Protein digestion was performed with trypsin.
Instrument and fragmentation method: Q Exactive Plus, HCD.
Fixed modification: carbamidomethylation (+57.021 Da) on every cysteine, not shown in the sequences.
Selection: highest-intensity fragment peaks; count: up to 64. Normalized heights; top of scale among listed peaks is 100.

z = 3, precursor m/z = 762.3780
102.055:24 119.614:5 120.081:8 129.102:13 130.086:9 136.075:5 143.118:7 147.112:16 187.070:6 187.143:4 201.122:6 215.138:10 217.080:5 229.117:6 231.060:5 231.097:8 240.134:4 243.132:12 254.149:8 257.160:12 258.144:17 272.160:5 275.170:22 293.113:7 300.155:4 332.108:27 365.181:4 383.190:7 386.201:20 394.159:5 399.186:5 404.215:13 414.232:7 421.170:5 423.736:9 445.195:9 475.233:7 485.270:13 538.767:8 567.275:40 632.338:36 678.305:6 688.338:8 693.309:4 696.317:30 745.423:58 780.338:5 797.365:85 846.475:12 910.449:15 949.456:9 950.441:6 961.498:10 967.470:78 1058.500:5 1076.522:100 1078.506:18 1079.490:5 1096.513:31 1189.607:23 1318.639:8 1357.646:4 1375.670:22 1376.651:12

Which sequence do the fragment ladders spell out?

The precursor is at m/z 762.3780, its charge is 3+, and its neutral mass is 2284.112 Da.

y ions in order from the C-terminus, measured from water plus a proton (19.018):
y1 147.112: +128.094 = K
y2 275.170: +128.058 = Q
y3 404.215: +129.045 = E
y4 567.275: +163.060 = Y
y5 696.317: +129.042 = E
y6 797.365: +101.048 = T
y7 910.449: +113.084 = L/I
y8 967.470: +57.021 = G
y9 1096.513: +129.043 = E
Taking the last y ion from MH+ leaves 1188.61 = residues not identified by this step

Beginning at a proton (1.007), read the b ions from the N-terminus:
b? 414.232: +413.225 = residues not identified by this step
b? 485.270: +71.038 = A
b? 632.338: +147.068 = F
b? 745.423: +113.085 = L/I
b? 846.475: +101.052 = T
b? 961.498: +115.023 = D
b? 1076.522: +115.024 = D
b? 1189.607: +113.085 = L/I
b? 1318.639: +129.032 = E
b? 1375.670: +57.031 = G

Result: [413.225]AFLTDDLEGLTEYEQK, incomplete where a mass is shown. I and L are not distinguished.

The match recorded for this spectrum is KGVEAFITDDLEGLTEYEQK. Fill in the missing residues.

Gap 413.225 -> KGVE (413.227)
The whole peptide comes to 2284.111 Da, against 2284.112 measured.

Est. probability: 99%
Peak annotations:
1076.522  b10
797.365  y6
967.470  y8
745.423  b7
567.275  y4
632.338  b6
1096.513  y9
696.317  y5
332.108  internal TDD
102.055  immonium E
1189.607  b11
1375.670  b13
275.170  y2
386.201  y3-18
1078.506  y9-18
258.144  y2-17
147.112  y1
910.449  y7
129.102  y1-18
404.215  y3
485.270  b5
257.160  y2-18
846.475  b8
243.132  internal LE
961.498  b9
215.138  internal IT
445.195  internal ITDD
949.456  y8-18
130.086  y1-17
423.736  b8^2+
688.338  b13^2+
1318.639  b12
254.149  internal GLT-18
120.081  immonium F
538.767  b10^2+
231.097  internal TE
475.233  y8-18^2+
414.232  b4
293.113  internal EY
201.122  internal VE-28
229.117  internal VE
678.305  y5-18
950.441  y8-17
187.070  internal EG
231.060  internal DD
272.160  internal GLT
1079.490  y9-17
394.159  internal TEY
217.080  internal TD
780.338  y6-17
399.186  y6^2+
421.170  internal YEQ
136.075  immonium Y
187.143  internal IT-28
300.155  internal VEA